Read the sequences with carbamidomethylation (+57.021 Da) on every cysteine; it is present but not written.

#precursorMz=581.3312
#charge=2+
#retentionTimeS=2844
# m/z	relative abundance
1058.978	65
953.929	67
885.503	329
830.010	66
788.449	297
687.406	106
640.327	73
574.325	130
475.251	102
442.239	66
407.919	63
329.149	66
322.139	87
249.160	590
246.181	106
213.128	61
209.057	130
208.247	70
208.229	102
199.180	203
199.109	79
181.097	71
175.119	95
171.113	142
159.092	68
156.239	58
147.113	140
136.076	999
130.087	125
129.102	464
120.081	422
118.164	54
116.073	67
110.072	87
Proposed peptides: {"YLPTIVNDVK": 0.99}
PTMs: none; Chemical formula: C54H88N12O16; Calculated monoisotopic mass: 1160.6441 Da; Precursor mass error: +3.2 ppm; Share of listed intensity explained: 66%; Bonds covered: 7 of 9; Neutral mass: 1160.648 Da; Residues whose order the peaks leave open: Y1-L2, N7-D8
Ions assigned: 129.10 [y1-18], 130.09 [y1-17], 136.08 [imm(Y)], 147.11 [y1], 171.11 [internal PT-28], 181.10 [internal PT-18], 199.11 [internal PT], 246.18 [y2], 249.16 [a2], 475.25 [b4], 574.33 [y5], 640.33 [internal PTIVND], 687.41 [b6], 788.45 [y7], 885.50 [y8]

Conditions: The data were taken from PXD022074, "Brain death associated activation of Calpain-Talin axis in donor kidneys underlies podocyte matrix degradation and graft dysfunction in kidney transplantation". Taxon: Homo sapiens. Sample details: run type: fraction series; material: kidney cortex biopsy, pooled; fraction: gel slice 05. Peptides were generated by digestion with trypsin. The instrument in this experiment was Q Exactive HF.